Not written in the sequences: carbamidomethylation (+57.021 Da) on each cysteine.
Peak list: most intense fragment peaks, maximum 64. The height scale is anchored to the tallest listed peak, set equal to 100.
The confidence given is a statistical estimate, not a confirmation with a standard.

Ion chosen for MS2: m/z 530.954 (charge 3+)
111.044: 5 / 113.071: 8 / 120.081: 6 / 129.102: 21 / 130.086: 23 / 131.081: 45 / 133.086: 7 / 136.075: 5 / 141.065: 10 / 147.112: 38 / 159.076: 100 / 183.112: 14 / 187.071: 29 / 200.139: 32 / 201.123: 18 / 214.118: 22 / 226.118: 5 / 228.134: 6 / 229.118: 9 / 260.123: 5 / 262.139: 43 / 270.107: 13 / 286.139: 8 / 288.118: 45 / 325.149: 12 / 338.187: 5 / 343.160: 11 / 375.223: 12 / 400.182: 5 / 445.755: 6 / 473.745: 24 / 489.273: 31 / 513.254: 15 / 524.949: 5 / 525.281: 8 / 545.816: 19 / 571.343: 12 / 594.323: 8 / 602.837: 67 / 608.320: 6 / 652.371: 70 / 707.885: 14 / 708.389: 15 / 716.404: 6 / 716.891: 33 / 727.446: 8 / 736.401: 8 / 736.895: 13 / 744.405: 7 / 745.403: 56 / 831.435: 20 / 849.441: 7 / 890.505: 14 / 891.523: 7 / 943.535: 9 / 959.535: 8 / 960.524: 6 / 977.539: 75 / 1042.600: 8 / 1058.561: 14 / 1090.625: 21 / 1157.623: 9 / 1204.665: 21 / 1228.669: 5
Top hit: TGEVNISYRPVIDK, very high
Mods: none; Theoretical neutral mass: 1589.8413 Da; Share of listed intensity explained: 85%; Bonds covered: 12 of 13; From protein: Succinate dehydrogenase [ubiquinone] flavoprotein subunit, mitochondrial (NEZAVI_LOCUS15166, A0A9P0HTJ2); Observed mass: 1589.840 Da
Annotation: 147.112 (y1), 262.139 (y2), 375.223 (y3), 571.343 (y5), 727.446 (y6), 890.505 (y7), 445.755 (y7++), 977.539 (y8), 489.273 (y8++), 1090.625 (y9), 545.816 (y9++), 1204.665 (y10), 602.837 (y10++), 652.371 (y11++), 716.891 (y12++), 745.403 (y13++), 159.076 (b2), 288.118 (b3), 129.102 (y1-H2O), 130.086 (y1-NH3), 959.535 (y8-H2O), 594.323 (y10-NH3++), 707.885 (y12-H2O++), 736.401 (y13-H2O++), 736.895 (y13-NH3++), 141.065 (b2-H2O), 270.107 (b3-H2O), 131.081 (a2), 260.123 (a3), 524.949 (precursor-H2O+++), 525.281 (precursor-NH3+++), 183.112 (IS-H2O internal), 187.071 (GE internal), 200.139 (NI-CO internal), 201.123 (IS internal), 214.118 (VN internal), 228.134 (NI internal), 229.118 (EV internal), 286.139 (GEV internal), 325.149 (EVN-H2O internal), 343.160 (EVN internal), 400.182 (GEVN internal), 136.075 (immonium Y), 708.389 (y12-H2O++ M+1)

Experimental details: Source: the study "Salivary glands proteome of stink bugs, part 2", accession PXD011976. Sample origin: Nezara viridula. Salivary gland proteomes of two phytophagous stink bugs, the invasive brown marmorated stink bug and the native southern green stink bug, were characterised by LC-MS/MS to compare salivary protein functions relevant to plant-insect interactions. This part of the dataset holds the southern green stink bug sample. Conditions of this sample: material: salivary glands; sex and stage: mature female; extract: soluble protein extract, trypsin digest. Digest: trypsin. Note that the instrument was Q Exactive Plus.